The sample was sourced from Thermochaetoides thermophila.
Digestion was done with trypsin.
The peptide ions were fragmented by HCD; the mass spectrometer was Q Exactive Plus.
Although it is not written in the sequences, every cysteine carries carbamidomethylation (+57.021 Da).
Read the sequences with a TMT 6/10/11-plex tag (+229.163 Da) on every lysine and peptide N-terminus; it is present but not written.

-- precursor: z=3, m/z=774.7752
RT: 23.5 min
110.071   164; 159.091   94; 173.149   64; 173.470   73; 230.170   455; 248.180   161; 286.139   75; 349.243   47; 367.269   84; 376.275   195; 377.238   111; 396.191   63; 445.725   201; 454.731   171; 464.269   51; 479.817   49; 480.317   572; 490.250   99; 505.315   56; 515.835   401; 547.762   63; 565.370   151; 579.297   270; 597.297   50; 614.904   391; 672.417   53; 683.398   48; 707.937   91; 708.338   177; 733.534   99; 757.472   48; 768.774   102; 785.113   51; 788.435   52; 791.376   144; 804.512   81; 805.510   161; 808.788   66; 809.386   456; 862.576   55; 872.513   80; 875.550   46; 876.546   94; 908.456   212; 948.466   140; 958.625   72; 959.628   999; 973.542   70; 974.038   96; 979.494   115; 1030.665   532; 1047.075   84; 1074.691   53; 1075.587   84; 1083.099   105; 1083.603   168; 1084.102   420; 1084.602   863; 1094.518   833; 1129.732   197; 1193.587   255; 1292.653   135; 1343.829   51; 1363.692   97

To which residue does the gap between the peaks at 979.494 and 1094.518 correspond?
Between the peaks lies a gap of 115.024, matching aspartate (D), for which the residue mass is 115.027.

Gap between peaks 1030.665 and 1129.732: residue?
That is a gap of 99.067, so it matches valine (V) (residue mass 99.068).

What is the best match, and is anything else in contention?
FSDETVADVVAPEKK 99%

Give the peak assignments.
376.275 [y1]; 733.534 [y2]; 367.269 [y2²⁺]; 862.576 [y3]; 959.628 [y4]; 480.317 [y4²⁺]; 1030.665 [y5]; 515.835 [y5²⁺]; 1129.732 [y6]; 565.370 [y6²⁺]; 614.904 [y7²⁺]; 1343.829 [y8]; 672.417 [y8²⁺]; 707.937 [y9²⁺]; 757.472 [y10²⁺]; 872.513 [y12²⁺]; 973.542 [y14²⁺]; 377.238 [b1]; 464.269 [b2]; 579.297 [b3]; 708.338 [b4]; 809.386 [b5]; 908.456 [b6]; 979.494 [b7]; 1094.518 [b8]; 1193.587 [b9]; 1292.653 [b10]; 1363.692 [b11]; 791.376 [b5-H2O]; 349.243 [a1]; 768.774 [precursor-H2O³⁺]; 286.139 [int. VAD]; 230.170 [tag ion]; 974.038 [y14²⁺ isotope]

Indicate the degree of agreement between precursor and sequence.
Against the calculated m/z of 774.7768, the error is -2.1 ppm.

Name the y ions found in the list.
y1, y2, y3, y4, y5, y6, y7, y8, y9, y10, y12 and y14.